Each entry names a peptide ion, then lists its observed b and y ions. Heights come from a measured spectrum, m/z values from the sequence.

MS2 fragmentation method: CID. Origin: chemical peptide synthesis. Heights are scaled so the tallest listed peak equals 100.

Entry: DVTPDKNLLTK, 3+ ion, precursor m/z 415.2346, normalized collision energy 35
147.113 1 y1+
181.126 1 y3++
215.103 10 b2+
237.668 1 y4++
248.160 1 y2+
294.689 1 y5++
316.150 3 b3+
358.737 1 y6++
361.245 4 y3+
385.688 1 b7++
416.250 1 y7++
442.230 2 b8++
464.777 20 y8++
474.329 3 y4+
498.772 1 b9++
515.301 100 y9++
528.230 1 b5+
549.295 1 b10++
564.835 1 y10++
588.372 1 y5+
656.325 1 b6+
716.466 1 y6+
770.368 1 b7+
883.452 1 b8+
928.546 1 y8+

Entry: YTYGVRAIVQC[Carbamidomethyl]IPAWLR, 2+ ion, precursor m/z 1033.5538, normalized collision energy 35
288.203 1 y2+
428.182 1 b3+
474.282 7 y3+
485.203 7 b4+
512.285 2 b9++
522.276 1 y8++
545.319 5 y4+
576.314 1 b10++
584.271 4 b5+
628.353 2 y10++
642.372 75 y5+
656.329 5 b11++
740.373 28 b6+
741.922 18 y12++
755.456 27 y6+
761.398 4 b13++
791.456 7 y13++
811.410 11 b7+
819.967 7 y14++
889.956 17 b15++
901.498 16 y15++
915.487 33 y7+
924.494 18 b8+
946.498 6 b16++
952.022 8 y16++
1023.562 27 b9+
1043.546 39 y8+
1142.614 74 y9+
1151.621 21 b10+
1255.698 51 y10+
1311.651 24 b11+
1326.735 100 y11+
1424.735 93 b12+
1482.836 1 y12+
1521.788 1 b13+
1581.905 1 y13+
1592.825 29 b14+
1638.926 1 y14+
1778.905 11 b15+
1801.989 1 y15+
1891.989 34 b16+

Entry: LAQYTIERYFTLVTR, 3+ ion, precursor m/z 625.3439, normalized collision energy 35
175.119 1 y1+
185.128 3 b2+
188.121 1 y3++
276.167 3 y2+
295.187 1 y5++
313.187 10 b3+
368.721 2 y6++
375.235 14 y3+
450.253 1 y7++
476.250 6 b4+
488.267 34 b8++
488.319 34 y4+
528.303 12 y8++
569.798 23 b9++
577.298 9 b5+
589.367 43 y5+
592.825 31 y9++
643.332 14 b10++
649.367 23 y10++
690.382 4 b6+
693.856 17 b11++
699.891 45 y11++
736.435 15 y6+
750.398 9 b12++
781.422 88 y12++
799.932 3 b13++
819.425 3 b7+
845.452 100 y13++
850.456 4 b14++
880.970 27 y14++
899.499 8 y7+
975.526 3 b8+
1055.600 1 y8+
1138.589 5 b9+
1285.658 1 b10+
1386.705 1 b11+
1398.774 1 y11+
1598.858 1 b13+

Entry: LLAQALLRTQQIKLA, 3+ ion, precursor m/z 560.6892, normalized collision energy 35
203.139 18 y2+
227.175 2 b2+
286.692 2 y5++
298.213 12 b3+
331.234 11 y3+
401.245 3 y7++
426.271 8 b4+
440.292 23 b8++
444.318 15 y4+
479.296 42 y8++
490.816 16 b9++
497.308 11 b5+
535.838 48 y9++
554.846 7 b10++
572.377 11 y5+
592.380 21 y10++
610.392 15 b6+
618.875 14 b11++
675.417 48 b12++
691.928 83 y12++
700.435 5 y6+
723.476 19 b7+
727.446 9 y13++
739.464 79 b13++
796.006 100 b14++
801.483 15 y7+
879.577 8 b8+
957.584 1 y8+
980.625 1 b9+
1108.684 2 b10+
1236.742 1 b11+
1349.826 1 b12+

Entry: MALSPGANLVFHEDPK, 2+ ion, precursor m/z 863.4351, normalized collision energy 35
244.166 6 y2+
316.169 2 b3+
359.193 1 y3+
403.201 5 b4+
488.235 2 y4+
500.254 1 b5+
549.783 1 y9++
557.275 1 b6+
585.301 1 y10++
613.812 4 y11++
619.821 1 b12++
625.294 8 y5+
628.312 3 b7+
662.338 40 y12++
684.342 1 b13++
705.854 23 y13++
741.856 3 b14++
742.355 2 b8+
762.396 7 y14++
772.362 17 y6+
790.382 2 b15++
797.915 3 y15++
855.439 6 b9+
871.431 4 y7+
954.508 5 b10+
984.515 5 y8+
1098.558 8 y9+
1101.576 3 b11+
1169.595 3 y10+
1226.616 6 y11+
1238.635 5 b12+
1323.669 48 y12+
1367.678 4 b13+
1410.701 6 y13+
1482.705 100 b14+
1523.785 1 y14+
1579.757 1 b15+
1594.822 1 y15+